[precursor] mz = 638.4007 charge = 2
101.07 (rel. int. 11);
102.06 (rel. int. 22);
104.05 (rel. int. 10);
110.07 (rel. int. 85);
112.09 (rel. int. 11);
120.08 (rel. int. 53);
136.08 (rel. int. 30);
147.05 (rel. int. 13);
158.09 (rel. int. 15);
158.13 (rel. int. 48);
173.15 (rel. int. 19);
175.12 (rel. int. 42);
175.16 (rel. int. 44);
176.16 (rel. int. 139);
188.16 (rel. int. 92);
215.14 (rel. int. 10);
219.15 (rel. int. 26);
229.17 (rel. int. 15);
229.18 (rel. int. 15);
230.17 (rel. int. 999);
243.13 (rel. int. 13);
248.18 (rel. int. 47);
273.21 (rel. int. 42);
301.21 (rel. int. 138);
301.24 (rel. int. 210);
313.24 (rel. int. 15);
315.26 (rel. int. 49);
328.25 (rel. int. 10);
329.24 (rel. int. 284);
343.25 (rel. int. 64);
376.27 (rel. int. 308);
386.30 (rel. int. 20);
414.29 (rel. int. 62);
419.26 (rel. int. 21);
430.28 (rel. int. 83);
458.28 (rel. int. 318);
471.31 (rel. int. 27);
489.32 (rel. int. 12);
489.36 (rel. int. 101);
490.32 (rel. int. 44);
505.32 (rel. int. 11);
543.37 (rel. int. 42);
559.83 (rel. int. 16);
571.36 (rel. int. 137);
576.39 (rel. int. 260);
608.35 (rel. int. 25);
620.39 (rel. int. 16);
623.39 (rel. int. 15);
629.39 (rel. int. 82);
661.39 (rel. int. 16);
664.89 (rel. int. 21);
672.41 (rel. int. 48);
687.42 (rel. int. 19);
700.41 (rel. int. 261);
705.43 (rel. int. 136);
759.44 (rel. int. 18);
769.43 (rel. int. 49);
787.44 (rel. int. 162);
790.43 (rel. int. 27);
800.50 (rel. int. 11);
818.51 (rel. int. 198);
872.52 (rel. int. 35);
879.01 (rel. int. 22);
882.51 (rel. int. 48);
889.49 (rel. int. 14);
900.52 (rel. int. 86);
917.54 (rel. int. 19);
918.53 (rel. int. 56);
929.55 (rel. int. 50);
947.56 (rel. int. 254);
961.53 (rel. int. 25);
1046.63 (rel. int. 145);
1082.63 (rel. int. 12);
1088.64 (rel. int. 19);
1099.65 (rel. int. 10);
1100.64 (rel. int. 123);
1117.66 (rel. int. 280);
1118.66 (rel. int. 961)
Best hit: (+229.16)-VELESLK(+229.16)
Confidence: very high, 99%
Elemental formula: C52[13C]8H104N10[15N]2O17; Monoisotopic mass: 1274.7851 Da; Error: +1.3 ppm; Bond coverage: 6 of 6; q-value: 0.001; Order taken from the database: none
Peak assignments: {"cleaved tag": 230.17, "b_2": 458.28, "y_1": 376.27, "b_1": 329.24, "b_4": 700.41, "y_3": 576.39, "y_6": 947.56, "a_1": 301.24, "y_5": 818.51, "b_5": 787.44, "b_3": 571.36, "y_4": 705.43, "y_2": 489.36, "b_6": 900.52, "a_2": 430.28, "precursor-H2O(2+)": 629.39, "y_6-H2O": 929.55, "b_5-H2O": 769.43, "b_6-H2O": 882.51, "a_4": 672.41, "a_3": 543.37, "a_6": 872.52, "Imm-E": 102.06, "y_4-H2O": 687.42, "a_5": 759.44, "int. EL": 243.13, "y_5-H2O": 800.50, "int. EL-CO": 215.14}

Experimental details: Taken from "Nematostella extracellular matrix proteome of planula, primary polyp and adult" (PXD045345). The sample comes from Nematostella vectensis. Conditions of this sample: material: decellularized mesoglea (extracellular matrix). Peptides were generated by digestion with trypsin. Instrument | Q Exactive.